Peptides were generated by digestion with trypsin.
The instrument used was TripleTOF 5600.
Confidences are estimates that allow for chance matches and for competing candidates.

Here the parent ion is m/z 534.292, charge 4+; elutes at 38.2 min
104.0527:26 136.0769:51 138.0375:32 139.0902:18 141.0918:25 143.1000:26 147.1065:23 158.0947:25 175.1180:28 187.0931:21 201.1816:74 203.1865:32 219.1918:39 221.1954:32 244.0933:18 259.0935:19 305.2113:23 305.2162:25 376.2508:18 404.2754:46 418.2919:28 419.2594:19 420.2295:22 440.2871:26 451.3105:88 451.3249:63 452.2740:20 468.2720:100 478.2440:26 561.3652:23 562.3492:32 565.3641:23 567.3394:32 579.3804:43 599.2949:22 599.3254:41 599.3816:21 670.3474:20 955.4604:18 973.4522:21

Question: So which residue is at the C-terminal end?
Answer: Lysine [K].

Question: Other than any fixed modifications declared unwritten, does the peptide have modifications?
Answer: Yes, modified as follows: an iTRAQ 8-plex tag on the N-terminus and an iTRAQ 8-plex tag on K13.

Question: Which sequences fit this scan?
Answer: {"(itraq8)-YMATSDLLNELQK(itraq8)": "high"}

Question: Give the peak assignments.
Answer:
451.3249: y1
579.3804: y2
468.2720: b1
599.3254: b2
670.3474: b3
973.4522: b6
561.3652: y2-H2O
562.3492: y2-NH3
955.4604: b6-H2O
440.2871: a1
104.0527: immonium M
136.0769: immonium Y
305.2113: cleaved tag

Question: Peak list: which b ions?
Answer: b1, b2, b3 and b6.

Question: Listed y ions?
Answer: y1 and y2.

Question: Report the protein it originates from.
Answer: Cullin-associated NEDD8-dissociated protein 1 (Ahy_A01g000611, A0A445EL13), residues 22 to 34; number of other genes with the same peptide: 1.

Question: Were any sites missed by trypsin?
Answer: No, none.